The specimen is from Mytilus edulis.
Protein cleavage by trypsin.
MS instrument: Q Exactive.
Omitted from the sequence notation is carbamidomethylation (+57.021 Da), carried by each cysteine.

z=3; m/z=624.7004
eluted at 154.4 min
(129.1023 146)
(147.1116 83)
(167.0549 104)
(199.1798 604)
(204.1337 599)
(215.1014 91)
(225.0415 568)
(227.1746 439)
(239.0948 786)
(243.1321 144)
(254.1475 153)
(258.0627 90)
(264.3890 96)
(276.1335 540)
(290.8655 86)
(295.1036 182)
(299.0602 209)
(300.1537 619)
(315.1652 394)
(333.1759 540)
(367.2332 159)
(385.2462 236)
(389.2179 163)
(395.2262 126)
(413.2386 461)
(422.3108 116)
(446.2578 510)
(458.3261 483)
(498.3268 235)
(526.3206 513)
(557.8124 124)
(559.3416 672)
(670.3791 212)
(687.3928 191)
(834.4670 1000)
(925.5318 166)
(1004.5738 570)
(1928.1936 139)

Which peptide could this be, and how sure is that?
LLEGLITQGLFQLLEGK
Match probability: 99%
Lower-ranked matches: -

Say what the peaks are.
834.4670: y7 | 559.3416: y5 | 300.1537: int LEG | 199.1798: a2 | 204.1337: y2 | 1004.5738: y9 | 276.1335: int FQ | 333.1759: y3 | 526.3206: b5 | 446.2578: y4 | 413.2386: b4 | 227.1746: b2 | 315.1652: y3-H2O | 498.3268: a5 | 670.3791: y6-NH3 | 687.3928: y6 | 925.5318: b9 | 389.2179: int LFQ | 129.1023: y1-H2O | 243.1321: int LE | 395.2262: b4-H2O | 557.8124: y10-H2O++ | 147.1116: y1

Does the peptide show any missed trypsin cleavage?
Missed cleavages: none.

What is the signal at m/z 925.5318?
That's b9 at m/z 925.5318, in other words the first 9 residues (LLEGLITQG), charge 1+.

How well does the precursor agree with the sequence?
The expected m/z is 624.6995, making the error +1.4 ppm.

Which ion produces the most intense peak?
For m/z 834.4670, the assignment is y7: the last 7 residues (FQLLEGK), charge 1+.